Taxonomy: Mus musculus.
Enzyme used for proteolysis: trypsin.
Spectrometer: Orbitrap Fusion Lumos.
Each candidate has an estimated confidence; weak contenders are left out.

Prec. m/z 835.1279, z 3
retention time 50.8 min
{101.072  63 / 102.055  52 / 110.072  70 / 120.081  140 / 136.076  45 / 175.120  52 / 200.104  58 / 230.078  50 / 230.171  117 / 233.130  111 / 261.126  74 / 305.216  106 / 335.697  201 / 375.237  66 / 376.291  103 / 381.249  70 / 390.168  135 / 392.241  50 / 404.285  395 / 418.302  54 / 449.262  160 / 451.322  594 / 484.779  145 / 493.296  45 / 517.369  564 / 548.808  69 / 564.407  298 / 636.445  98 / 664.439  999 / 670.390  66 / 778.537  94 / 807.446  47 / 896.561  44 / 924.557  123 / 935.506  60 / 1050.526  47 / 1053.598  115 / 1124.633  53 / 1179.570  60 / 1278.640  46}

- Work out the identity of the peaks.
  101.072 (imm(Q)), 102.055 (imm(E)), 120.081 (imm(F)), 136.076 (imm(Y)), 200.104 (AQ internal), 230.078 (ND internal), 233.130 (PY-CO internal), 261.126 (PY internal), 305.216 (tag ion), 376.291 (a1), 390.168 (PYE internal), 404.285 (b1), 451.322 (y1), 517.369 (b2), 564.407 (y2), 636.445 (a3), 664.439 (b3), 778.537 (y4), 896.561 (a5), 924.557 (b5), 1053.598 (b6), 1124.633 (b7)

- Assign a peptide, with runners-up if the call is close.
  [TMTpro]-VIFPYEAQNDDELTIK[TMTpro] 0.99
Likely also present: [TMTpro]-LHDINAQMVEDQGFLDSLR, charge 3, m/z 835.76; its peaks: 175.120 (y1), 375.237 (y3), 670.390 (b3), 1050.526 (y9), 1179.570 (y10), 1278.640 (y11)